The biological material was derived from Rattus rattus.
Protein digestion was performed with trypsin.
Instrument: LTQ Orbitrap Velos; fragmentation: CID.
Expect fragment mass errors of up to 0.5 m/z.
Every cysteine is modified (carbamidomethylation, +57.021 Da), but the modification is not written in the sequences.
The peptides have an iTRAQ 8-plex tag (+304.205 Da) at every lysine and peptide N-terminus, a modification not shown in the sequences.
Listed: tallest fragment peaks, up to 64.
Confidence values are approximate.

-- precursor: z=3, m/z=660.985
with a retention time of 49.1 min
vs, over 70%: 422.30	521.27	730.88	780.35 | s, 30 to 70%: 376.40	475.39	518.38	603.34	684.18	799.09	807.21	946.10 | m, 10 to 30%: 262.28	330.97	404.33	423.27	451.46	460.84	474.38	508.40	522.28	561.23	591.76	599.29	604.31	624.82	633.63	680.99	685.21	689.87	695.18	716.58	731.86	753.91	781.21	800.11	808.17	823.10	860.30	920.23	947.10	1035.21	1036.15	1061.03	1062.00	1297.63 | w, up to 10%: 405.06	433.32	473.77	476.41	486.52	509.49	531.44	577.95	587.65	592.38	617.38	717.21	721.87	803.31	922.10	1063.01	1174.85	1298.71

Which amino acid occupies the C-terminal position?
Residue: arginine (R).

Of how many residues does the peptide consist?
The peptide is 14 residues long.

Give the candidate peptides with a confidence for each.
* AVQGM(+15.99)LDFDYVCSR [secure, 99%]

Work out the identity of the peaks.
y2 262.28
y3 422.30
y4 521.27
y5 684.18
y6 799.09
y7 946.10
y7^2 473.77
y8^2 531.44
y9^2 587.65
y11^2 689.87
y12^2 753.91
y13^2 803.31
b1 376.40
b2 475.39
b3 603.34
b5 807.21
b6^2 460.84
b7^2 518.38
b8^2 591.76
b9 1297.63
b10^2 730.88
b11^2 780.35
b12^2 860.30
y3-NH3 405.06
b10-H2O^2 721.87
y3 iso1 423.27
b2 iso1 476.41
y4 iso1 522.28
b3 iso1 604.31
y5 iso1 685.21
y6 iso1 800.11
b5 iso1 808.17
y7 iso1 947.10
b9 iso1 1298.71

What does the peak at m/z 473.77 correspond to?
The ion at m/z 473.77 is y7^2, corresponding to the last 7 residues (FDYVCSR), charge 2+.

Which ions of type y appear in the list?
y2, y3, y4, y5, y6, y7, y8, y9, y11, y12 and y13.

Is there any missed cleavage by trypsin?
Count: 0.

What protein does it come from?
ATP-citrate synthase (Acly, P16638, Rattus norvegicus), residues 507 to 520.